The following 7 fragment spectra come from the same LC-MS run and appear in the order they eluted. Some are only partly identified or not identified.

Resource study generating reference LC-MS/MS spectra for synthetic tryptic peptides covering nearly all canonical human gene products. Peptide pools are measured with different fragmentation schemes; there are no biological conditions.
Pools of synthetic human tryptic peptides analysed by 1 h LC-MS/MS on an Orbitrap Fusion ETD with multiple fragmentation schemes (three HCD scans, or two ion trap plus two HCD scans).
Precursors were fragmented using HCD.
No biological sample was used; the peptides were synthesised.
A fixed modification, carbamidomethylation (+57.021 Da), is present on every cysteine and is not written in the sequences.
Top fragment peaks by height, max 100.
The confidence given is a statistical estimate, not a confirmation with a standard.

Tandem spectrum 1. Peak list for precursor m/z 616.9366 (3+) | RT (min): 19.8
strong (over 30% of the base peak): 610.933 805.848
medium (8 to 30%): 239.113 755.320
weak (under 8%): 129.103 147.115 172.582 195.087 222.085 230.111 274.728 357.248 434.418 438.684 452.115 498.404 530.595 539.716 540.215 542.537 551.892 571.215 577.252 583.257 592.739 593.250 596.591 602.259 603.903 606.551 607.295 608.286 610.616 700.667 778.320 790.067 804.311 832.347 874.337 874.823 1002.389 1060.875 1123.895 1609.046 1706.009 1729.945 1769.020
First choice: THTGERPFPCTECEK
Estimated probability: 60%
Observed mass: 1847.788 Da
Assigned peaks: 129.103 is y1-H2O, 147.115 is y1, 239.113 is b2, 583.257 is b10-H2O^2, 610.933 is prec-H2O^3, 755.320 is y12^2, 778.320 is b13-H2O^2, 805.848 is y13^2

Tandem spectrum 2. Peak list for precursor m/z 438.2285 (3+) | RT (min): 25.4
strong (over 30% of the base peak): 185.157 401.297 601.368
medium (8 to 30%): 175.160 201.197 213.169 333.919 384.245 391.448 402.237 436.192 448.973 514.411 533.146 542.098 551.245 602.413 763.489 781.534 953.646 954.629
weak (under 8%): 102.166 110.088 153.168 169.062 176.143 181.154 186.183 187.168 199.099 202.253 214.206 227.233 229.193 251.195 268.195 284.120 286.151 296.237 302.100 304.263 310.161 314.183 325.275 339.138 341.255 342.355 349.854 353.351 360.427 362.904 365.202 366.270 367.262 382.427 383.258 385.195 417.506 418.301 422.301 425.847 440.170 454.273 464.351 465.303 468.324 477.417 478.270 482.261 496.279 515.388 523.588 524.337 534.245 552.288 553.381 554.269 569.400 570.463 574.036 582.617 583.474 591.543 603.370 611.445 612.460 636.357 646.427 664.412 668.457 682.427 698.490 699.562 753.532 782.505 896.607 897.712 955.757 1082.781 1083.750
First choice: IVEGDTPSLPER
Estimated probability: 60%
Observed mass: 1311.664 Da
Assigned peaks: 286.151 is y2-H2O, 496.279 is y4-H2O

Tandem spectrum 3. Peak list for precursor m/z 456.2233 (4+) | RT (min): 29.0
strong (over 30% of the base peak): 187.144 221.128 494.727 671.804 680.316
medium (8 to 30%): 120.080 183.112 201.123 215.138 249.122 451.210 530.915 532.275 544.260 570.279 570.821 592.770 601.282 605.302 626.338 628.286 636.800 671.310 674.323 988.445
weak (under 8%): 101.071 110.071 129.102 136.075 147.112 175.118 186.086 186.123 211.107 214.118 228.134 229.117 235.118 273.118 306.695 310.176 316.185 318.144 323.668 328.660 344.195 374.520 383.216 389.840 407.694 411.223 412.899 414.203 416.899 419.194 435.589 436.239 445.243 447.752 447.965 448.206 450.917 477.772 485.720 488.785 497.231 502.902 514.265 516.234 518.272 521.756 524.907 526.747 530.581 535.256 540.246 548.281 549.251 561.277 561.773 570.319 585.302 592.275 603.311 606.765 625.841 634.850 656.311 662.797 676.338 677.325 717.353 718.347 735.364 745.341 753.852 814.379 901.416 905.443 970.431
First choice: TITFSANVSSHEHTYK
Estimated probability: 99%
Monoisotopic mass: 1820.8693 Da; Share of listed intensity explained: 66%; Bonds covered: 14 of 15; Observed mass: 1820.864 Da
Assigned peaks: 110.071 is H immonium, 120.080 is F immonium, 129.102 is y1-H2O, 136.075 is Y immonium, 147.112 is y1, 186.086 is internal-AN, 186.123 is internal-NV-CO, 187.144 is a2, 214.118 is internal-NV, 215.138 is b2, 221.128 is internal-TF-CO, 249.122 is internal-TF, 273.118 is internal-SAN, 310.176 is y2, 316.185 is b3, 407.694 is y6^2, 411.223 is y3, 445.243 is b4-H2O, 451.210 is y7^2, 485.720 is y8-H2O^2, 494.727 is y8^2, 502.902 is y13^3, 532.275 is b5-H2O, 535.256 is y9-H2O^2, 544.260 is y9^2, 548.281 is y4, 592.275 is y10-H2O^2, 592.770 is y10-NH3^2, 601.282 is y10^2, 603.311 is b6-H2O, 628.286 is y11-NH3^2, 636.800 is y11^2, 671.310 is y12-H2O^2, 671.804 is y12-NH3^2, 677.325 is y5, 680.316 is y12^2, 717.353 is b7-H2O, 735.364 is b7, 745.341 is y13-NH3^2, 753.852 is y13^2, 814.379 is y6, 901.416 is y7, 970.431 is y8-H2O, 988.445 is y8

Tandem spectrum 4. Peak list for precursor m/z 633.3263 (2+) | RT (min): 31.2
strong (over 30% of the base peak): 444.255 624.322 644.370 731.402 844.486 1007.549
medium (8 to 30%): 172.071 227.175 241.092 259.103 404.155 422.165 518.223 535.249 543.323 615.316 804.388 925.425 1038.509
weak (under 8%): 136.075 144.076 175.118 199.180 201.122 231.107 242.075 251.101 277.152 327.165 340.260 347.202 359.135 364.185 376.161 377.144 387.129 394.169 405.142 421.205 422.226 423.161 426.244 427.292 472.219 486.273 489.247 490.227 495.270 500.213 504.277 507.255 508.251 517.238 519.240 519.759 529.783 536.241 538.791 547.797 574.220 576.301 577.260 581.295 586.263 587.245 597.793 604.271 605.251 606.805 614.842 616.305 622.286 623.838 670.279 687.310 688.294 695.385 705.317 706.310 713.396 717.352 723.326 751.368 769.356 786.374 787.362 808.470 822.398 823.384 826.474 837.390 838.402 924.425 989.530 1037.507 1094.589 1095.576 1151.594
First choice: NGSYLSTVPTAR
Estimated probability: 99%
Monoisotopic mass: 1264.6412 Da; Share of listed intensity explained: 78%; Bonds covered: 10 of 11; Observed mass: 1264.638 Da
Assigned peaks: 136.075 is Y immonium, 144.076 is a2, 172.071 is b2, 175.118 is y1, 201.122 is internal-LS, 231.107 is a3, 241.092 is b3-H2O, 242.075 is b3-NH3, 251.101 is internal-SY, 259.103 is b3, 277.152 is internal-YL, 347.202 is y3, 364.185 is internal-SYL, 394.169 is a4, 404.155 is b4-H2O, 405.142 is b4-NH3, 421.205 is internal-GSYL, 422.165 is b4, 426.244 is y4-H2O, 444.255 is y4, 495.270 is y9-H2O^2, 504.277 is y9^2, 507.255 is a5, 517.238 is b5-H2O, 518.223 is b5-NH3, 535.249 is b5, 538.791 is y10-H2O^2, 543.323 is y5, 547.797 is y10^2, 576.301 is y11^2, 604.271 is b6-H2O, 605.251 is b6-NH3, 622.286 is b6, 624.322 is prec-H2O^2, 644.370 is y6, 705.317 is b7-H2O, 713.396 is y7-H2O, 723.326 is b7, 731.402 is y7, 804.388 is b8-H2O, 822.398 is b8, 826.474 is y8-H2O, 844.486 is y8, 989.530 is y9-H2O, 1007.549 is y9, 1094.589 is y10, 1151.594 is y11

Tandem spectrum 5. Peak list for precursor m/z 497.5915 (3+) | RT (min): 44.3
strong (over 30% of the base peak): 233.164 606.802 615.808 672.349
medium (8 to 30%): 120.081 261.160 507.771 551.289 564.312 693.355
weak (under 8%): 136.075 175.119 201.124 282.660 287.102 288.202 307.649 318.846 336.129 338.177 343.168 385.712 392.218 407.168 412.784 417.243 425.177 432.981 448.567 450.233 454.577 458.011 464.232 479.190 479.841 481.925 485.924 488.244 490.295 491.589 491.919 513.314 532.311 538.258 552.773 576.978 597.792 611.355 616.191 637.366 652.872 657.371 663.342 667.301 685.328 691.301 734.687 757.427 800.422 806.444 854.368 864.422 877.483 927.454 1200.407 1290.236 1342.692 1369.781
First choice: FIESHALEFELR
Estimated probability: 99%
Monoisotopic mass: 1489.7565 Da; Share of listed intensity explained: 82%; Bonds covered: 11 of 11; Observed mass: 1489.753 Da
Assigned peaks: 120.081 is F immonium, 175.119 is y1, 233.164 is a2, 261.160 is b2, 282.660 is y4^2, 288.202 is y2, 307.649 is b5^2, 338.177 is y5-H2O^2, 343.168 is b6^2, 417.243 is y3, 425.177 is internal-ESHA, 448.567 is y11^3, 464.232 is b8^2, 491.589 is prec-H2O^3, 491.919 is prec-NH3^3, 507.771 is y8^2, 551.289 is y9^2, 564.312 is y4, 606.802 is y10-H2O^2, 615.808 is y10^2, 663.342 is y11-H2O^2, 672.349 is y11^2, 685.328 is b6, 693.355 is y5, 806.444 is y6, 877.483 is y7, 927.454 is b8

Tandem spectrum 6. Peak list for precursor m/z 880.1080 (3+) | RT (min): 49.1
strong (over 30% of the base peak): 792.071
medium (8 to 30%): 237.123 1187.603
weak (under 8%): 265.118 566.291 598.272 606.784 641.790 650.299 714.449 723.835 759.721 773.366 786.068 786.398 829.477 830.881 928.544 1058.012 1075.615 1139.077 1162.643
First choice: TYPPENKPGQSNYSFVDNLNLLK
Estimated probability: 90%
Monoisotopic mass: 2637.3075 Da; Share of listed intensity explained: 89%; Bonds covered: 7 of 22; Observed mass: 2637.302 Da
Assigned peaks: 237.123 is a2, 265.118 is b2, 566.291 is internal-PPENK, 714.449 is y6, 759.721 is y20^3, 792.071 is y21^3, 829.477 is y7, 928.544 is y8, 1075.615 is y9, 1139.077 is y20^2, 1162.643 is y10, 1187.603 is y21^2

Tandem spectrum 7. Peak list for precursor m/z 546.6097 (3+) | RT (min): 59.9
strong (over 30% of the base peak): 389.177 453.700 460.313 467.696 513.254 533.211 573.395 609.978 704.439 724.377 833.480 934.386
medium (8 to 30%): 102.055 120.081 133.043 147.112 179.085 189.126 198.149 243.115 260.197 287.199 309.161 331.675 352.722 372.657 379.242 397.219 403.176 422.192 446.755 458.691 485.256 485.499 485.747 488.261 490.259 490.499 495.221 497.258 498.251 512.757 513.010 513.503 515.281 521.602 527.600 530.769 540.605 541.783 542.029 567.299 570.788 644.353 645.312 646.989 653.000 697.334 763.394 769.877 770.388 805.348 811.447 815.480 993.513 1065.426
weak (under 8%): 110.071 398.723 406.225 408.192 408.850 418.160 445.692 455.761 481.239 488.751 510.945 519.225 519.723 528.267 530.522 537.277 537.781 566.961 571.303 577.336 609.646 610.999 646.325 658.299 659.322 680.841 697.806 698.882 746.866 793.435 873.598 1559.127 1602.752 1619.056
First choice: VNHFFCEMLSLLK
Estimated probability: 99%
Monoisotopic mass: 1636.8106 Da; Share of listed intensity explained: 48%; Bonds covered: 9 of 12; Observed mass: 1636.807 Da
Assigned peaks: 102.055 is E immonium, 110.071 is H immonium, 120.081 is F immonium, 133.043 is C(cam) immonium, 147.112 is y1, 260.197 is y2, 287.199 is y5^2, 352.722 is y6^2, 403.176 is b6^2, 458.691 is b7-H2O^2, 460.313 is y4, 467.696 is b7^2, 488.751 is y8-NH3^2, 497.258 is y8^2, 498.251 is b4, 533.211 is b8^2, 540.605 is prec-H2O^3, 570.788 is y9^2, 573.395 is y5, 645.312 is b5, 704.439 is y6, 769.877 is y12^2, 805.348 is b6, 833.480 is y7, 934.386 is b7, 993.513 is y8, 1065.426 is b8